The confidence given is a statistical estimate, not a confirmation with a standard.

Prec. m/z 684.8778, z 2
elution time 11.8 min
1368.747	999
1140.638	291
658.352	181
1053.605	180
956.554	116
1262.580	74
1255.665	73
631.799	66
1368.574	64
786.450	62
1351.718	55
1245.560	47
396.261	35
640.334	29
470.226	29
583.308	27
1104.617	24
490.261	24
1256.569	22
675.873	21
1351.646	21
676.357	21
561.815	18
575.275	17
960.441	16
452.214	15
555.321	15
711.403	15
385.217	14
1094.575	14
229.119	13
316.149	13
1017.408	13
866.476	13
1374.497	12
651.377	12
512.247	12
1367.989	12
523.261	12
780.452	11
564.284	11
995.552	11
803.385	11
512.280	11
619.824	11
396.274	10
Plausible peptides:
#1 IDSPGLKPASQQK [near certain]
Modifications: none; Formula: C59H101N17O20; Monoisotopic mass: 1367.7409 Da; Precursor mass error: +0.1 ppm; Matched intensity: 78%; Cleavages seen: 9 of 12; Source protein: Tight junction protein 1 (Tjp1, P39447); Precursor neutral mass: 1367.741 Da; Residues whose order the peaks leave open: P8-A9, S10-Q11, Q12-K13
Interpreted peaks:
1368.747	999 (prec)
1140.638	291 (y11)
658.352	181 (y6)
1053.605	180 (y10)
956.554	116 (y9)
1262.580	74 (none)
1255.665	73 (y12)
631.799	66 (none)
1368.574	64 (none)
786.450	62 (y7)
1351.718	55 (none)
1245.560	47 (none)
396.261	35 (internal PGLK)
640.334	29 (none)
470.226	29 (b5)
583.308	27 (b6)
1104.617	24 (none)
490.261	24 (y4)
1256.569	22 (none)
675.873	21 (prec-H2O 2+)
1351.646	21 (none)
676.357	21 (none)
561.815	18 (y11-H2O 2+)
575.275	17 (none)
960.441	16 (none)
452.214	15 (b5-H2O)
555.321	15 (none)
711.403	15 (b7)
385.217	14 (y7-NH3 2+)
1094.575	14 (b11)
229.119	13 (b2)
316.149	13 (b3)
1017.408	13 (none)
866.476	13 (none)
1374.497	12 (none)
651.377	12 (none)
512.247	12 (internal PASQQ)
1367.989	12 (none)
523.261	12 (none)
780.452	11 (none)
564.284	11 (none)
995.552	11 (none)
803.385	11 (none)
512.280	11 (none)
619.824	11 (y12-NH3 2+)
396.274	10 (none)

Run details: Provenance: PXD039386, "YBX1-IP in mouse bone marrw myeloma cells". The sample under study is from Mus musculus. Protein digestion was performed with trypsin. Mass spectrometer Q Exactive HF, fragmentation CID.